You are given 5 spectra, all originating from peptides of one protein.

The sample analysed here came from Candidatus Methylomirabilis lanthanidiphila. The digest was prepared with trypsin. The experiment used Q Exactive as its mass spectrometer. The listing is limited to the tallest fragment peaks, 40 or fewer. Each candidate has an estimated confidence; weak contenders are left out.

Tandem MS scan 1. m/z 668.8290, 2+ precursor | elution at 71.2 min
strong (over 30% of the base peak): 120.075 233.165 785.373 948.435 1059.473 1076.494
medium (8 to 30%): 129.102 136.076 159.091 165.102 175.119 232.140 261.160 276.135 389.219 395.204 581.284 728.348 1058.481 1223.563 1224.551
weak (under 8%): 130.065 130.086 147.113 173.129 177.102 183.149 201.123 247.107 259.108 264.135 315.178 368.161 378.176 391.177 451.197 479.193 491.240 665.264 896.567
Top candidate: IFQYGFWYGR
Estimated confidence: very high
Fragment assignments: y1 175.119, y2 232.140, y3 395.204, y4 581.284, y5 728.348, y6 785.373, y7 948.435, y8 1076.494, y9 1223.563, b2 261.160, b3 389.219, y3-NH3 378.176, y8-NH3 1059.473, a2 233.165, internal FQ 276.135, internal YGF 368.161, internal GFW 391.177, imm. Y 136.076, imm. W 159.091

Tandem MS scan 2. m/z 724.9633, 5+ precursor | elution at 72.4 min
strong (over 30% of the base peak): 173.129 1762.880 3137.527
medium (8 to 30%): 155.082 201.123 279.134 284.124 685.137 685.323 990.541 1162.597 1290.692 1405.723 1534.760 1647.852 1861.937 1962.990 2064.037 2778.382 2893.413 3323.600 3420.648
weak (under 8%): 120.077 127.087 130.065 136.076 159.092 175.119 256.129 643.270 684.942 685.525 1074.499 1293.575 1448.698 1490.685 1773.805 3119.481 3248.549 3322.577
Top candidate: SLPGEPFN(deam)GRDWSLTTVDLEN(deam)KGDAYVRPTQR
Estimated confidence: high
Runners-up: SLPGEPFNGRDWSLTTVDLEN(deam)KGDAYVRPTQR selected as M+1 [very low]
The extra dalton could be deamidation or an isotope peak.
Fragment assignments (best match): y1 175.119, y8 990.541, y10 1162.597, y11 1290.692, y12 1405.723, y13 1534.760, y14 1647.852, y15 1762.880, y16 1861.937, y17 1962.990, y18 2064.037, y24 2778.382, y25 2893.413, y27 3137.527, y29 3323.600, y30 3420.648, b2 201.123, y28-H2O 3248.549, a2 173.129, internal PG-CO 127.087, internal PG 155.082, internal PGE 284.124, internal PGEPFN(deam) 643.270, imm. Y 136.076, imm. W 159.092

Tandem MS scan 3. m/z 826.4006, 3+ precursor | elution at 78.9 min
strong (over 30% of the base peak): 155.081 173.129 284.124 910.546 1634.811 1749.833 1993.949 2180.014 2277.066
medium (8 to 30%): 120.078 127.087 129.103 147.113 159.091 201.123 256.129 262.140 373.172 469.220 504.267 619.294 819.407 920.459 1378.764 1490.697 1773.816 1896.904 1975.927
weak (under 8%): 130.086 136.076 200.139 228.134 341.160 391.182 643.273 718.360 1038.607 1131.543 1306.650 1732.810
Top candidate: SLPGEPFN(deam)GRDWSLTTVDLEN(deam)K
Estimated confidence: high
Fragment assignments: y1 147.113, y2 262.140, y3 391.182, y4 504.267, y5 619.294, y6 718.360, y7 819.407, y8 920.459, y11 1306.650, y14 1634.811, y15 1749.833, y16 1896.904, y17 1993.949, y19 2180.014, y20 2277.066, b2 201.123, y1-H2O 129.103, y1-NH3 130.086, y3-H2O 373.172, y15-NH3 1732.810, y17-H2O 1975.927, a2 173.129, internal PG-CO 127.087, internal PG 155.081, internal PGE 284.124, internal PGEPFN(deam) 643.273, imm. W 159.091

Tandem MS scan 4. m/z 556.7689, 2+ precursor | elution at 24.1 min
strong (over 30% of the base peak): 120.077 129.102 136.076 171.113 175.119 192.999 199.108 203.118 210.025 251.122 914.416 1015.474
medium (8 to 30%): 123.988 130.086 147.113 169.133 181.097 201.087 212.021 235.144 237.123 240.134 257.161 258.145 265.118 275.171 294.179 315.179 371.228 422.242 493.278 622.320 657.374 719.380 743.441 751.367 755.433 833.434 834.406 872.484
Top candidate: PTYEEAFQK
Estimated confidence: very high
Fragment assignments: y1 147.113, y2 275.171, y3 422.242, y4 493.278, y5 622.320, y6 751.367, y8 1015.474, b2 199.108, y1-H2O 129.102, y1-NH3 130.086, y2-H2O 257.161, y2-NH3 258.145, b2-H2O 181.097, a2 171.113, imm. Y 136.076

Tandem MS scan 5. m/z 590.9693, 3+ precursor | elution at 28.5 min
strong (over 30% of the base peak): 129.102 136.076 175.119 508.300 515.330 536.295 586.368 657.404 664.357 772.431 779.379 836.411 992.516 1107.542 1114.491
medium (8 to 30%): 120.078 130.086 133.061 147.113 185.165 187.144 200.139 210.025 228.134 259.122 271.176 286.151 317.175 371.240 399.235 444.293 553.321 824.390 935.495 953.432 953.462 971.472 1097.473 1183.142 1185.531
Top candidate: REIHQN(deam)GYDAAAGVIR
Estimated confidence: very high
Fragment assignments: y1 175.119, y4 444.293, y5 515.330, y6 586.368, y7 657.404, y8 772.431, y9 935.495, y10 992.516, y11 1107.542, b2 286.151, b3 399.235, b4 536.295, b5 664.357, b6 779.379, b9 1114.491, b10 1185.531, y2-NH3 271.176, b9-NH3 1097.473, a3 371.240, a4 508.300, internal AGV 228.134, imm. Y 136.076

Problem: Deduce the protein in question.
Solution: Nitric-oxide reductase (MELA_02434, A0A564ZL33).

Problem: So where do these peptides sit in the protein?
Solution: REIHQNGYDAAAGVIR (148-163), PTYEEAFQK (186-194), SLPGEPFNGRDWSLTTVDLENK (277-298), SLPGEPFNGRDWSLTTVDLENKGDAYVRPTQR (277-308), IFQYGFWYGR (728-737).

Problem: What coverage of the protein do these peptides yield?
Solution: Coverage: 67 of 813 residues, 8%.